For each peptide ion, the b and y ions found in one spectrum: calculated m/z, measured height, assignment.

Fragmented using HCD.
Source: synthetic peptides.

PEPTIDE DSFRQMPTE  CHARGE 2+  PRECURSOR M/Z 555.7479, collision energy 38
[148.0604,1000] y1,
[203.0663,97] b2,
[249.1081,419] y2,
[317.6508,70] b5^2,
[346.1609,406] y3,
[383.1711,33] b6^2,
[506.2358,500] b4,
[634.2944,721] b5,
[761.3610,61] y6,
[765.3348,703] b6,
[908.4294,61] y7

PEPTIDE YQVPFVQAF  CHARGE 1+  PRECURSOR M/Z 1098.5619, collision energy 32
[166.0863,153] y1,
[237.1234,25] y2,
[292.1292,1000] b2,
[365.1819,164] y3,
[391.1976,273] b3,
[464.2504,69] y4,
[488.2504,34] b4,
[611.3188,11] y5,
[635.3188,206] b5,
[708.3715,359] y6,
[734.3872,72] b6,
[807.4399,54] y7,
[862.4457,19] b7,
[933.4828,8] b8

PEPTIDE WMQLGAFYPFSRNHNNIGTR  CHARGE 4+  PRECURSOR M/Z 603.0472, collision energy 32
[175.1190,32] y1,
[318.1271,52] b2,
[333.1881,39] y3,
[446.1856,54] b3,
[446.2722,22] y4,
[471.5762,176] y12^3,
[525.9307,36] y13^3,
[541.2841,21] y9^2,
[559.2697,19] b4,
[560.3151,37] y5,
[574.9535,11] y14^3,
[584.8001,46] y10^2,
[617.6397,26] y16^3,
[655.3344,19] y17^3,
[658.3344,120] y11^2,
[674.3580,34] y6,
[687.3283,46] b6,
[706.8607,1000] y12^2,
[788.3924,204] y13^2,
[811.4169,8] y7,
[834.3967,21] b7,
[861.9266,120] y14^2,
[897.4451,42] y15^2,
[925.4598,8] y8,
[925.9559,219] y16^2,
[982.4979,82] y17^2

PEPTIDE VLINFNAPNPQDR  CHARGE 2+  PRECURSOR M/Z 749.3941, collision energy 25
[175.1190,70] y1,
[213.1598,494] b2,
[290.1459,50] y2,
[326.2438,102] b3,
[363.6801,11] y6^2,
[399.1987,5] y7^2,
[418.2045,15] y3,
[440.2867,99] b4,
[456.2201,4] y8^2,
[515.2573,279] y4,
[529.7543,32] y9^2,
[586.7758,64] y10^2,
[587.3552,105] b5,
[629.3002,40] y5,
[643.3178,165] y11^2,
[699.8599,26] y12^2,
[701.3981,57] b6,
[726.3529,1000] y6,
[772.4352,128] b7,
[797.3900,314] y7,
[869.4880,4] b8,
[911.4330,405] y8,
[983.5309,23] b9,
[1058.5013,194] y9,
[1080.5836,2] b10,
[1172.5443,305] y10,
[1208.6422,4] b11,
[1285.6284,93] y11,
[1323.6692,3] b12,
[1398.7124,3] y12

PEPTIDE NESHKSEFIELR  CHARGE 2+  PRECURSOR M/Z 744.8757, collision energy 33
[175.1190,461] y1,
[244.0928,150] b2,
[288.2030,404] y2,
[331.1248,59] b3,
[417.2456,89] y3,
[468.1837,133] b4,
[511.2875,59] y8^2,
[530.3297,45] y4,
[579.8170,358] y9^2,
[596.2787,185] b5,
[601.2778,12] b10^2,
[623.3329,343] y10^2,
[677.3981,154] y5,
[683.3107,36] b6,
[687.8542,89] y11^2,
[806.4407,156] y6,
[812.3533,27] b7,
[893.4727,1000] y7,
[959.4218,29] b8,
[1021.5677,640] y8,
[1072.5059,33] b9,
[1158.6266,149] y9,
[1201.5483,70] b10,
[1245.6586,104] y10

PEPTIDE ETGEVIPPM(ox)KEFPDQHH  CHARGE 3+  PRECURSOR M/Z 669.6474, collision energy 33
[156.0768,515] y1,
[231.0975,75] b2,
[288.1190,117] b3,
[293.1357,81] y2,
[317.1406,40] y5^2,
[417.1616,74] b4,
[421.1942,115] y3,
[516.2300,57] b5,
[519.2436,14] y8^2,
[536.2212,19] y4,
[592.7613,35] y9^2,
[629.3141,11] b6,
[633.2739,223] y5,
[641.2877,181] y10^2,
[689.8141,1000] y11^2,
[746.3561,122] y12^2,
[780.3423,82] y6,
[795.8903,9] y13^2,
[860.4116,8] y14^2,
[888.9223,17] y15^2,
[909.3849,37] y7,
[1037.4799,43] y8,
[1184.5153,10] y9,
[1281.5681,44] y10,
[1378.6208,53] y11

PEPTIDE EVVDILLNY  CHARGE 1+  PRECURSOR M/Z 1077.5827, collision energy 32
[182.0812,13] y1,
[229.1183,501] b2,
[296.1241,121] y2,
[328.1867,376] b3,
[409.2082,23] y3,
[443.2137,1000] b4,
[556.2977,651] b5,
[669.3818,235] b6,
[782.4658,21] b7,
[896.5088,3] b8

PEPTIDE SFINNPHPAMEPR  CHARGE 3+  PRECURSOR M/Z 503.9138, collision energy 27
[235.1077,246] b2,
[272.1717,180] y2,
[350.6760,58] y6^2,
[419.2054,89] y7^2,
[454.2247,150] b8^2,
[467.7318,207] y8^2,
[524.7533,47] y9^2,
[581.7747,459] y10^2,
[638.3168,1000] y11^2,
[700.3447,385] y6,
[810.3893,58] b7,
[907.4421,53] b8,
[934.4564,120] y8

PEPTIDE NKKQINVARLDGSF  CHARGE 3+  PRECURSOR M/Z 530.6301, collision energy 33
[166.0863,1000] y1,
[186.1237,44] b3^2,
[243.1452,103] b2,
[250.1530,13] b4^2,
[253.1183,185] y2,
[306.6950,29] b5^2,
[310.1397,8] y3,
[363.7165,38] b6^2,
[371.2401,41] b3,
[413.2507,36] b7^2,
[448.7693,4] b8^2,
[499.2987,74] b4,
[526.8198,41] b9^2,
[538.2507,4] y5,
[583.3618,34] b10^2,
[612.3828,76] b5,
[640.8753,84] b11^2,
[669.3860,239] b12^2,
[674.3726,100] y12^2,
[694.3519,71] y6,
[712.9020,429] b13^2,
[726.4257,31] b6,
[738.4201,43] y13^2,
[765.3890,336] y7,
[864.4574,157] y8,
[978.5003,98] y9,
[1091.5844,22] y10,
[1219.6429,15] y11